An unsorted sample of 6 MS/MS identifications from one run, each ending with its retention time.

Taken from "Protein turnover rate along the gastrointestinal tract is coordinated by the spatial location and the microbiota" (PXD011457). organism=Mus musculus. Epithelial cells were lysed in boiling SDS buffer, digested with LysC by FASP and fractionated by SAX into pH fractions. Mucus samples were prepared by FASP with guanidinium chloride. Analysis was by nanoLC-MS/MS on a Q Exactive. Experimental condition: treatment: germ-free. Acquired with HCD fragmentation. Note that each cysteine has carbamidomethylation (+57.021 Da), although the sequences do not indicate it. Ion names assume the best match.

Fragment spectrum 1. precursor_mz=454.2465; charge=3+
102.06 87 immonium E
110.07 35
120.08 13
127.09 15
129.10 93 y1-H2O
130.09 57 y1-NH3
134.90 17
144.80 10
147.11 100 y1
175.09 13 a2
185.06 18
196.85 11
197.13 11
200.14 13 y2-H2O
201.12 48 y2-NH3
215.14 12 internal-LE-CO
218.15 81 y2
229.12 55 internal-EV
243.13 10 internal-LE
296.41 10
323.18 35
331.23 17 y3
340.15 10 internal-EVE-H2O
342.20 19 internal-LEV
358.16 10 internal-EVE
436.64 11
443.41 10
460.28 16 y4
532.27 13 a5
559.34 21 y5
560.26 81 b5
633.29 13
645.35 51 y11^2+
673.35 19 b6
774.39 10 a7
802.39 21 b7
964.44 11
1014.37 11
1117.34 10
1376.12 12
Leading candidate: AMRSNLEVEIAK
Confidence: 99%
Other contenders: n/a
Recorded at 29.2 min

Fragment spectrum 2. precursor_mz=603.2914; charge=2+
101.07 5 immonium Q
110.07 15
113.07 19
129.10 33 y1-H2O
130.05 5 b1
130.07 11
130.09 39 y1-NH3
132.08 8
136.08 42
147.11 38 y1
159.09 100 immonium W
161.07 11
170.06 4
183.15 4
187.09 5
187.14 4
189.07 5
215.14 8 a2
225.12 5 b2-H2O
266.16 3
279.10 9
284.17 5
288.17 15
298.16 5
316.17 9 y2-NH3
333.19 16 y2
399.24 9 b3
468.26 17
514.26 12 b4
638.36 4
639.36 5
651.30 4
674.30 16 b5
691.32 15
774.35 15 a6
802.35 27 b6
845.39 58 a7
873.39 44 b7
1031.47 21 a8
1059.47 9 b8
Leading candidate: [Acetyl]-SLRDCQAWK
Confidence: 99%
Other contenders: n/a
Recorded at 31.0 min

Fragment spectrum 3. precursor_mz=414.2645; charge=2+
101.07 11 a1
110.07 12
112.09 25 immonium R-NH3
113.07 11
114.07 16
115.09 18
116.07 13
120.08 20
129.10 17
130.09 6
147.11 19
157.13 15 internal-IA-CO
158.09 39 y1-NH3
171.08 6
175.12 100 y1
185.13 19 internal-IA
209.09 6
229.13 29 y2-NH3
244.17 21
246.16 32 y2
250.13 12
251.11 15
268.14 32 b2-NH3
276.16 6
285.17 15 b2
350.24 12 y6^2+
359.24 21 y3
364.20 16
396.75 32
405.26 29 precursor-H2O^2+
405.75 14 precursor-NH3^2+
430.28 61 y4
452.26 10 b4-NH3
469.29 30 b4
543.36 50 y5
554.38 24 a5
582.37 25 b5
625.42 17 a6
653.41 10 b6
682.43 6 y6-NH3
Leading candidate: QRIAIAR
Confidence: 90%
Other contenders: QRLAIAR (confidence 5%)
These differ only by I and L, which have the same mass.
Recorded at 11.6 min

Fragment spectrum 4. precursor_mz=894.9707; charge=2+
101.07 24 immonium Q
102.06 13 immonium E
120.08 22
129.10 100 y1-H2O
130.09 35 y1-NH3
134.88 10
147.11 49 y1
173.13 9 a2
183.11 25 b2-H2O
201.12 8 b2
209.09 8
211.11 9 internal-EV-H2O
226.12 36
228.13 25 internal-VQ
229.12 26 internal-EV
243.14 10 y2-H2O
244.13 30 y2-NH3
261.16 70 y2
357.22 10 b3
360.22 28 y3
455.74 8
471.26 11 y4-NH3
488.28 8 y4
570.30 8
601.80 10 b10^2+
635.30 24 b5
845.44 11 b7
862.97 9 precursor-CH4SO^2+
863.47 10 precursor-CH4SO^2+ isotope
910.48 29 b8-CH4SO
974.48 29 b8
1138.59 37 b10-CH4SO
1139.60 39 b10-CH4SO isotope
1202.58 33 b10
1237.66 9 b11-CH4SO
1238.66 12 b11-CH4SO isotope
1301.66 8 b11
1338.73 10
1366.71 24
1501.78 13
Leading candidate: TVRM[Oxidation]MPIEVEVQVNK
Confidence: 90%
Other contenders: TVRMM[Oxidation]PIEVEVQVNK (confidence 10%)
Positional isomers that this scan does not fully resolve.
Recorded at 39.9 min

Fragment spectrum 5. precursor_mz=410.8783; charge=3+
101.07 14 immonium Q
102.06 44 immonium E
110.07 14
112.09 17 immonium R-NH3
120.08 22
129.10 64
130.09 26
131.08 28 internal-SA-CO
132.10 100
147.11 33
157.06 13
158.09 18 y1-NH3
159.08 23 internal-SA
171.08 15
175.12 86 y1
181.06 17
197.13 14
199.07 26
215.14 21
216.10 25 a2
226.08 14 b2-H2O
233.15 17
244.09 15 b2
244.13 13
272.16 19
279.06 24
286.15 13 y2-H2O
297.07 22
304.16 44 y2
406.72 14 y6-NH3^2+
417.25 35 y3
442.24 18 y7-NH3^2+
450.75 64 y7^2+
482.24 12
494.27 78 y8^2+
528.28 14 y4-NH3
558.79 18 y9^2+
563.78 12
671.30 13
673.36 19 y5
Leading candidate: NESARQQLER
Confidence: 99%
Other contenders: n/a
Recorded at 9.3 min

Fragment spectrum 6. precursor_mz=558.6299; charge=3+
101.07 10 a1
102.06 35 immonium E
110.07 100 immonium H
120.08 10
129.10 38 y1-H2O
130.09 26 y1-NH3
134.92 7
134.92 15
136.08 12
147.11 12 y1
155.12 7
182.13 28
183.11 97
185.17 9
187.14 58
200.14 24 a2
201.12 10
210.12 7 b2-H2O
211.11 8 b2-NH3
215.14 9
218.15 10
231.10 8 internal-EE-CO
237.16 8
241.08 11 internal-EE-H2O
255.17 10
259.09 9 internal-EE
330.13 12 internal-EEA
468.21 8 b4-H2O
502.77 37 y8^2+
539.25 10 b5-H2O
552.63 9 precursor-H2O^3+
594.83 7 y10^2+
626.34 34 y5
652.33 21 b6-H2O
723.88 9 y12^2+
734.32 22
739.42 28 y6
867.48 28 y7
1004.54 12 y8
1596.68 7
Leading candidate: QVEEALHQLHARDK
Confidence: 99%
Other contenders: n/a
Recorded at 19.7 min